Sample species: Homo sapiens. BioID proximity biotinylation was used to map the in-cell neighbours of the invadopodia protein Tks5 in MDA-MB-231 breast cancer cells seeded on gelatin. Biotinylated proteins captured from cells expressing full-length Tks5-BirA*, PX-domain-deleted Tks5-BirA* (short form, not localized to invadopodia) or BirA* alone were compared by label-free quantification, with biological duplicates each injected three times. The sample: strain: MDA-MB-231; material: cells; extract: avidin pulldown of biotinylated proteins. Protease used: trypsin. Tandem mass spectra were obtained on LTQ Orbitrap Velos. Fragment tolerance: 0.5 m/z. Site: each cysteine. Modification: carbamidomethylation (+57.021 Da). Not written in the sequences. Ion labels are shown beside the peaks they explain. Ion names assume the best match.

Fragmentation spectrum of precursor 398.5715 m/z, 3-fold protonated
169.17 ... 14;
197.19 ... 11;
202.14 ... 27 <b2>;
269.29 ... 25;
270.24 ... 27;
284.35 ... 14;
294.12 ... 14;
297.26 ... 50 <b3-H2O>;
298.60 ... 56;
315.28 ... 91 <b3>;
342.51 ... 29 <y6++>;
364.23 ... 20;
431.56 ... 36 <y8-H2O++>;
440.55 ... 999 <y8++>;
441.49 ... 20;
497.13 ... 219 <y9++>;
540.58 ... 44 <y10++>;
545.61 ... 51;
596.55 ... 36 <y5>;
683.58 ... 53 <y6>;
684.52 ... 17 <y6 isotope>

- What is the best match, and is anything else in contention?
  NSIPVSPVRPK
P(correct): 99%

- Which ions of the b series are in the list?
  b2 and b3.

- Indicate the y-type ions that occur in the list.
  y5, y6, y8, y9 and y10.

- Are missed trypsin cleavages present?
  Missed sites: 0.